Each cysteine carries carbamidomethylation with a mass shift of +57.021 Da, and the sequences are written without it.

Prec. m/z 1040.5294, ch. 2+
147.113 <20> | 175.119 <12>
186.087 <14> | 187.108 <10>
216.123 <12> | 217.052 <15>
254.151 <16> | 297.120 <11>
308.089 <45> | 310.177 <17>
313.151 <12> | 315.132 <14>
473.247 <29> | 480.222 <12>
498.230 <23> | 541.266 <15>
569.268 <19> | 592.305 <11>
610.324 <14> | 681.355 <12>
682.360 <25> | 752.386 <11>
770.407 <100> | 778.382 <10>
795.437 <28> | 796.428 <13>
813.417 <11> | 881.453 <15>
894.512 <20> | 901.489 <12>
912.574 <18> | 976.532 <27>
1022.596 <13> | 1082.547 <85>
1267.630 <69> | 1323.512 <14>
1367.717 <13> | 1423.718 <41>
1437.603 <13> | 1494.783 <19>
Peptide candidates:
1. LSAENAAGVGQPSQPTVYYK - 0.90
Mods: none
Monoisotopic mass: 2079.0273 Da
Precursor error: +8.2 ppm
Explained intensity: 56%
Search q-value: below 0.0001
Source protein: Titin isoform X1 (ttn.2, A0AC58GHF7)
Location: 22591-22610
Residues the ladder does not order: L1-A6, G8-V9, G10-Q11, P12-Q14, P15-V17
What each peak is: y1 at 147.113, y2 at 310.177, y3 at 473.247, y6 at 770.407, y9 at 1082.547, y11 at 1267.630, y13 at 1423.718, y14 at 1494.783, b9 at 813.417, y6-H2O at 752.386, y7-NH3 at 881.453, b3-H2O at 254.151, int. NA at 186.087, int. AEN-H2O at 297.120, int. QPS at 313.151, int. AEN at 315.132, int. PSQPTV at 610.324

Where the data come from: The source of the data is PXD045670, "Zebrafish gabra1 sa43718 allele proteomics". The origin of the sample is Danio rerio. Sample details: material: whole brain homogenate. The proteins were cleaved with trypsin. For these measurements the instrument was Q Exactive.